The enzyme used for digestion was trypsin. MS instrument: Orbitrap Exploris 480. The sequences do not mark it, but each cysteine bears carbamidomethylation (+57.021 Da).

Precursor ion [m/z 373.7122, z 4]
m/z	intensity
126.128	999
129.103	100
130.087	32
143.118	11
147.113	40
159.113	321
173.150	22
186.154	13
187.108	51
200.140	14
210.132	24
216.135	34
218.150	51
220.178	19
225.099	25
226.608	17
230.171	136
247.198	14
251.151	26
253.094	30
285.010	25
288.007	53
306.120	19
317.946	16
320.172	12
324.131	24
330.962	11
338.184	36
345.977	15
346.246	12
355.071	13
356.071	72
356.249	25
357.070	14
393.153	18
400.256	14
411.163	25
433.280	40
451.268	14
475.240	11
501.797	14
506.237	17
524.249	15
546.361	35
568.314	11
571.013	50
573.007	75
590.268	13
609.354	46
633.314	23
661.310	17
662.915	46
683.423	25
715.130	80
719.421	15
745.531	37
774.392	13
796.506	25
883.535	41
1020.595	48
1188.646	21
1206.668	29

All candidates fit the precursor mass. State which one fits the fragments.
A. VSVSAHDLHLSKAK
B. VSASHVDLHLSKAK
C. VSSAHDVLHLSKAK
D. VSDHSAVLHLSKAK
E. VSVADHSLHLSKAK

E

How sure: 99%
Peak assignments:
129.10	y1-H2O
130.09	y1-NH3
147.11	y1
159.11	a2
187.11	b2
200.14	y2-H2O
218.15	y2
320.17	HSL-H2O internal
324.13	ADH internal
338.18	HSL internal
346.25	y3
400.26	LSKA internal
411.16	ADHS internal
433.28	y4
451.27	SLHL internal
475.24	HSLH internal
501.80	y9-H2O++
546.36	y5
568.31	y10++
683.42	y6
796.51	y7
883.54	y8
1020.60	y9
1188.65	y11-H2O
1206.67	y11